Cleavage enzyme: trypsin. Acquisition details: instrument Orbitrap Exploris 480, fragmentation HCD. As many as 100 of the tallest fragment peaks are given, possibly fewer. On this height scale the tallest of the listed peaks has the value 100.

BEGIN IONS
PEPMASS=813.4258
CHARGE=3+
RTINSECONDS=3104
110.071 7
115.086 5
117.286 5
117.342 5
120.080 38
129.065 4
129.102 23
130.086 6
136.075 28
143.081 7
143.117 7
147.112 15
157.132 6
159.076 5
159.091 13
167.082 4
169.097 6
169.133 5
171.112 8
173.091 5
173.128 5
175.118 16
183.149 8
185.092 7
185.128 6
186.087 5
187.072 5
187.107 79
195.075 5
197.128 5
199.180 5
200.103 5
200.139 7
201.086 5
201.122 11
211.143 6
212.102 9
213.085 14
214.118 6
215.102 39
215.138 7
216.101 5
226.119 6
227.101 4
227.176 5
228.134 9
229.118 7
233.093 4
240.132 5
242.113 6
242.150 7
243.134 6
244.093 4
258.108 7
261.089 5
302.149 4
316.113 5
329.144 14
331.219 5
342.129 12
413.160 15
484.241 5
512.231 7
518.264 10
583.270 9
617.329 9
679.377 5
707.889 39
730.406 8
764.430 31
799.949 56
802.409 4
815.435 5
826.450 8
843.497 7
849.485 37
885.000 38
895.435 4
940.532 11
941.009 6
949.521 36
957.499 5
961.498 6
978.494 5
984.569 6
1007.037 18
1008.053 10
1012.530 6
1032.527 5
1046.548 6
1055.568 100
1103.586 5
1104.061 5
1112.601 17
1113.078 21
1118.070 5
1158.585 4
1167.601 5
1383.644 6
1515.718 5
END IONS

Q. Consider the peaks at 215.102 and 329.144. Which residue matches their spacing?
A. The gap equals 114.042 and corresponds to asparagine (N), which has a residue mass of 114.043.

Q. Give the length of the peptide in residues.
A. 24 residues.

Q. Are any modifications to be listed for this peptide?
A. No, there is none to report.

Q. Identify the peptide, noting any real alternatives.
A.
* DVNPDEAVAIGAAIQGSVLTGERR 99%

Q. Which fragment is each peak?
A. 115.09 internal AA-CO; 129.07 internal GA; 143.08 internal AA; 143.12 internal AV-CO; 157.13 internal AI-CO; 159.08 internal TG; 171.11 internal AV; 173.09 internal EA-CO; 175.12 y1; 185.09 internal PD-CO; 185.13 internal AI; 186.09 internal QG; 187.07 internal GE; 187.11 a2; 197.13 internal LT-H2O; 200.10 internal GAA; 201.09 internal EA; 212.10 internal NP; 213.09 internal PD; 214.12 internal VN; 215.10 b2; 215.14 internal LT; 242.15 internal IQ; 316.11 internal DEA; 329.14 b3; 331.22 y2; 342.13 internal PDE; 512.23 internal PDEAV; 583.27 internal PDEAVA; 679.38 y13^2+; 707.89 y14^2+; 764.43 y15^2+; 799.95 y16^2+; 849.49 y17^2+; 885.00 y18^2+; 941.01 y19-NH3^2+; 949.52 y19^2+; 957.50 y9-NH3; 1007.04 y20^2+; 1046.55 y21-H2O^2+; 1055.57 y21^2+; 1103.59 y22-H2O^2+; 1104.06 y22-NH3^2+

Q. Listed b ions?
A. b2 and b3.

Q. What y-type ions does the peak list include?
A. y1, y2, y13, y14, y15, y16, y17, y18, y19, y20 and y21.

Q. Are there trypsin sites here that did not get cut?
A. Number missed: 1, directly after R23.